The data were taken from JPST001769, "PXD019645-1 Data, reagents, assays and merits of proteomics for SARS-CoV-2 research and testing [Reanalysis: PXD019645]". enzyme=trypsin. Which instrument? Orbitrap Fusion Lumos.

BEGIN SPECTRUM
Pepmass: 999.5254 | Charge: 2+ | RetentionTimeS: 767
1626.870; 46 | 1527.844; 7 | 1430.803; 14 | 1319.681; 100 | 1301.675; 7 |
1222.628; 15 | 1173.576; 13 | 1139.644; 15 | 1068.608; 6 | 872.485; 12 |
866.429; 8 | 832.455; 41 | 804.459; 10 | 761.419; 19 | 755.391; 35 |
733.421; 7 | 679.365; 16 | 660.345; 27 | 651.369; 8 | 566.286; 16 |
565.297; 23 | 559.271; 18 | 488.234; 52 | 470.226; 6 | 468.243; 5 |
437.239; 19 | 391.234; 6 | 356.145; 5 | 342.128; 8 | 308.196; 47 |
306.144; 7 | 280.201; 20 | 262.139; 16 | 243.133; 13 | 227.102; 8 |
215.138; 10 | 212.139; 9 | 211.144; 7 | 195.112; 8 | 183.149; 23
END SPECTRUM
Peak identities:
m/z 262.139: y_2 +DK
m/z 488.234: y_4 +PE
m/z 559.271: y_5 +A
m/z 755.391: y_7 +PV
m/z 1222.628: y_11
m/z 1319.681: y_12 +P
m/z 660.345: y_12^2
m/z 1626.870: y_15 +PPI
m/z 243.133: b_2 +IE
m/z 566.286: b_5 +EPP
m/z 679.365: b_6 +I
m/z 470.226: y_4-H2O
m/z 866.429: y_8-NH3
m/z 1301.675: y_12-H2O
m/z 215.138: a_2
m/z 651.369: a_6
m/z 183.149: internal PI-CO
m/z 195.112: internal PP
m/z 211.144: internal PI
m/z 227.102: internal EP
m/z 308.196: internal PPI
m/z 342.128: internal PED
m/z 356.145: internal EEP
m/z 437.239: internal EPPI
m/z 468.243: internal PLEQ
m/z 565.297: internal PPLEQ
Peptide call: IEEPPIPPLEQPVAPEDK, probability 99%
Monoisotopic mass: 1997.0357 Da
Bond coverage: 9 of 17
Neutral mass: 1997.036 Da